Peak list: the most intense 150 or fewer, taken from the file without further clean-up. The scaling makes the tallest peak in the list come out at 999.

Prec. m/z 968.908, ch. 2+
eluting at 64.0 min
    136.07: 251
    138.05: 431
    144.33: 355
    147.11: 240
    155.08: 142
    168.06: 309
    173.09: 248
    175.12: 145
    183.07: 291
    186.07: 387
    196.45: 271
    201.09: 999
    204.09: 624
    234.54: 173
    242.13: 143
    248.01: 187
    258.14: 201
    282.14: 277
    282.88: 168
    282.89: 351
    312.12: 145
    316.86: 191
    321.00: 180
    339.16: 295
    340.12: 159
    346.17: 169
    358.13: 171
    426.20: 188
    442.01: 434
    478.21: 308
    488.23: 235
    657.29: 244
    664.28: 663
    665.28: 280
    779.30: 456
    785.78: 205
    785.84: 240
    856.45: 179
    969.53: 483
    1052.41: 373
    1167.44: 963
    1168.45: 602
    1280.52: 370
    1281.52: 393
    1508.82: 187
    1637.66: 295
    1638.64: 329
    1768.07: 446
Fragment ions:
147.11	y1 +K
478.21	y4 +DES
664.28	y6 +GE
779.30	y7 +D
1052.41	y9 +C[Carbamidomethyl]L
1167.44	y10 +D
1280.52	y11 +I
1637.66	y15
201.09	b2 +EA
657.29	b7
183.07	b2-H2O
282.14	b3-H2O
339.16	b4-H2O
173.09	a2
358.13	internal GDGQ
665.28	y6 isotope
1168.45	y10 isotope
1281.52	y11 isotope
Rank 1: EAVGDGQIDC[Carbamidomethyl]LDGEDESK
Match confidence: very strong
PTMs: carbamidomethylation on C10; Chemical formula: C76H121N21O36S; Theoretical neutral mass: 1935.8004 Da; Precursor neutral mass: 1935.801 Da

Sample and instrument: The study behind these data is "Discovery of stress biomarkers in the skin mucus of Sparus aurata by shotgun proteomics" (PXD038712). The sample was sourced from Sparus aurata. Recorded for this sample: material: skin mucus; treatment: hypoxia. For digestion, trypsin was used. The experiment used Q Exactive as its mass spectrometer.